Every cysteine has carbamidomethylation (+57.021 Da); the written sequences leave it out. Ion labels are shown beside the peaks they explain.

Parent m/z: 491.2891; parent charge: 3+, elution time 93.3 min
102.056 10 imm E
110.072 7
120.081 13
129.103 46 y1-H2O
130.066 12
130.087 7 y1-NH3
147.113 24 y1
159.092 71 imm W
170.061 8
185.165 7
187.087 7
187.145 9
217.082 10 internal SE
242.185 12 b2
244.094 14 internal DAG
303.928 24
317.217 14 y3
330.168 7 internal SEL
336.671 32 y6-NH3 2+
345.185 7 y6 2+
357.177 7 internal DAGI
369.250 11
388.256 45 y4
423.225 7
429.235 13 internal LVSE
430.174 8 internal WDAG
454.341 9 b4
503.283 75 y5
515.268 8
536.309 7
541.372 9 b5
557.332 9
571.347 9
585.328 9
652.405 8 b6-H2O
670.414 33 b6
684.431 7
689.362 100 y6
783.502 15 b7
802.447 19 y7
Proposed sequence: LKLVSELWDAGIK [very high, 99%]
Elemental formula: C69H114N16O19; Monoisotopic mass: 1470.8446 Da; Precursor mass error: +0.6 ppm; Matched intensity: 80%; Bonds covered: 9 of 12; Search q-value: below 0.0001; Protein match: Histidine--tRNA ligase, cytoplasmic (Hars1, Q61035); Species: Mus musculus; Neutral mass: 1470.845 Da; Residues the ladder does not order: L1-K2, L3-V4, G11-I12

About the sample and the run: The sample material stems from Mus musculus. Protein digestion was performed with trypsin. Acquired on Q Exactive HF-X with HCD.